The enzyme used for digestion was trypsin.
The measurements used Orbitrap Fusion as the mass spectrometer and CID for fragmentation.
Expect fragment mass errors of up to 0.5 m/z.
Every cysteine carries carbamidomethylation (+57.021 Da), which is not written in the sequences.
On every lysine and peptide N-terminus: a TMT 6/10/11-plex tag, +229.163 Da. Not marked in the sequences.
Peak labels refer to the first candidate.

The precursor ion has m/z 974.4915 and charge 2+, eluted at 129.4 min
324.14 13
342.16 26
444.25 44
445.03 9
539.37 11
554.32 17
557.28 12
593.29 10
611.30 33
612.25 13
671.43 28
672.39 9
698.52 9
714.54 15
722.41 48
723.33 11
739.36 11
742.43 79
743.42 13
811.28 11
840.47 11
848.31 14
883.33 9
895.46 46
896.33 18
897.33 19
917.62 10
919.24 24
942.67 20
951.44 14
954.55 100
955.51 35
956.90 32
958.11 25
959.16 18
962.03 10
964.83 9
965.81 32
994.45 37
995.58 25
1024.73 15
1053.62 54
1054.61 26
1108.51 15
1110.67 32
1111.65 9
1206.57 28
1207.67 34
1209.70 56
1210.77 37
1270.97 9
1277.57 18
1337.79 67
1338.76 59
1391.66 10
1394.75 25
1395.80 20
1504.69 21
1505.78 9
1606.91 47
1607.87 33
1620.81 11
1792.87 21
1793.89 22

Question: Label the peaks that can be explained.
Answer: 954.55 b7 | 742.43 b5 | 1337.79 b11 | 1338.76 b11 iso1 | 1209.70 b10 | 1053.62 b8 | 1606.91 b14 | 895.46 y8 | 444.25 b2 | 1210.77 b10 iso1 | 994.45 y9 | 955.51 b7 iso1 | 611.30 y5 | 1607.87 b14 iso1 | 965.81 prec-H2O^2 | 1110.67 b9 | 1206.57 y11 | 671.43 b4 | 342.16 y2 | 1054.61 b8 iso1 | 995.58 y9 iso1 | 1394.75 b12 | 1793.89 b15 iso1 | 1504.69 y14 | 1792.87 b15 | 1395.80 b12 iso1 | 1277.57 y12 | 896.33 y8 iso1 | 554.32 y4 | 714.54 a5 | 743.42 b5 iso1 | 612.25 y5 iso1 | 324.14 y2-H2O | 557.28 b3 | 739.36 y6 | 539.37 b3-H2O | 593.29 y5-H2O | 1391.66 y13 | 672.39 b4 iso1 | 1505.78 y14 iso1 | 1111.65 b9 iso1

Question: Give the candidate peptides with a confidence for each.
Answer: {"VDINAPDVGVQGPDWH": "very high, 99%"}